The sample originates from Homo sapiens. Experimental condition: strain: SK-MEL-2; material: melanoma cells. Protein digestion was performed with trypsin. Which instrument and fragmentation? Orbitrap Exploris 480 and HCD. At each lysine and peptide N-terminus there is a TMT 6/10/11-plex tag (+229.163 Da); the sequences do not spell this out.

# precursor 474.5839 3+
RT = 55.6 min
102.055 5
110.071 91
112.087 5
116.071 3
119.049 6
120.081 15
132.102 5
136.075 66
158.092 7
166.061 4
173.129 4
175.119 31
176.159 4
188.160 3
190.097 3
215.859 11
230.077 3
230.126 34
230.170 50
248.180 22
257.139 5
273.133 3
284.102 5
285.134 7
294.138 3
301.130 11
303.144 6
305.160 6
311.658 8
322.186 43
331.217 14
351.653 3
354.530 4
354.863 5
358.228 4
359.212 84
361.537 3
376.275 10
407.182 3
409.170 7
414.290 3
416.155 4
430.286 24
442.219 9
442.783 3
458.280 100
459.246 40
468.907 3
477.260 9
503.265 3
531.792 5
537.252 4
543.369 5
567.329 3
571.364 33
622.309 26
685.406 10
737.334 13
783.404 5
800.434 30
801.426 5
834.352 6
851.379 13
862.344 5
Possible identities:
* EVINDYHFR (99%)
PTMs: only the fixed ones | Formula: C62[13C]4H97N16[15N]O18 | Matched intensity: 84% | Backbone bonds with an ion: 8 of 8 | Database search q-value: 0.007
Fragment matches:
- Imm-E, 102.06
- Imm-H, 110.07
- Imm-R-NH3, 112.09
- Imm-F, 120.08
- Imm-Y, 136.08
- y1-NH3, 158.09
- y1, 175.12
- internal-ND, 230.08
- y3++, 230.13
- whole tag, 230.17
- internal-HF-CO, 257.14
- internal-YH-CO, 273.13
- internal-HF, 285.13
- internal-YH, 301.13
- y4-NH3++, 303.14
- y2-NH3, 305.16
- y4++, 311.66
- y2, 322.19
- a1, 331.22
- b1, 359.21
- internal-DYH, 416.16
- a2, 430.29
- y3-NH3, 442.22
- b2, 458.28
- y3, 459.25
- precursor-NH3+++, 468.91
- a3, 543.37
- b3, 571.36
- y4, 622.31
- b4, 685.41
- y5, 737.33
- b5-NH3, 783.40
- b5, 800.43
- y6-NH3, 834.35
- y6, 851.38